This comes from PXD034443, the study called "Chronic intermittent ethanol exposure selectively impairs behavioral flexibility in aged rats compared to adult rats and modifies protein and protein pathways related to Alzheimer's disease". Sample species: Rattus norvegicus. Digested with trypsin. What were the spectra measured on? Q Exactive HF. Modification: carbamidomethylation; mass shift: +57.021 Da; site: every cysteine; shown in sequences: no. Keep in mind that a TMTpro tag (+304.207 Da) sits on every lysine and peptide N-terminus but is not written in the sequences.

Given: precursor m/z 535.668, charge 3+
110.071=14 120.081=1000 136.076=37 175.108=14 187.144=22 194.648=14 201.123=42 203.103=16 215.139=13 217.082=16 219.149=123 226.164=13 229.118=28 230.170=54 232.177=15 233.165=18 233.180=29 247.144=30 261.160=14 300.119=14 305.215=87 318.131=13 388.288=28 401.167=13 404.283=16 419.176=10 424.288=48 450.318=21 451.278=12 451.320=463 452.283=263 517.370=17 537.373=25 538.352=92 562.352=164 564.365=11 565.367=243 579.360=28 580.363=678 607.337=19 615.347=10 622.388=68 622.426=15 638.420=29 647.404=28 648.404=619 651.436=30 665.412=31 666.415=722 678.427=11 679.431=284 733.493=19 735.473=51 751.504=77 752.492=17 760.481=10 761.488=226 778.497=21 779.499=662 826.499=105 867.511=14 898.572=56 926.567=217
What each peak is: y1+ (451.32) | y1++ (226.16) | y2+ (580.36) | y3+ (679.43) | y4+ (826.50) | b1+ (452.28) | b2+ (565.37) | b3+ (666.42) | b4+ (779.50) | b5+ (926.57) | y2-H2O+ (562.35) | b3-H2O+ (648.40) | b4-H2O+ (761.49) | a1+ (424.29) | a2+ (537.37) | a3+ (638.42) | a4+ (751.50) | a5+ (898.57) | internal-IT-CO (187.14) | internal-VE-CO (201.12) | internal-IT (215.14) | internal-FV-CO (219.15) | internal-VE (229.12) | internal-LF-CO (233.17) | internal-FV (247.14) | internal-LF (261.16) | imm F (120.08) | tag ion (305.22)
Putative peptide: FITLFVEK 99%
Calculated mass: 1603.9835 Da
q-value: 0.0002
From protein: AMSH-like protease (Stambpl1, M0RA63)
Location: 94-101
Protein's organism: Rattus norvegicus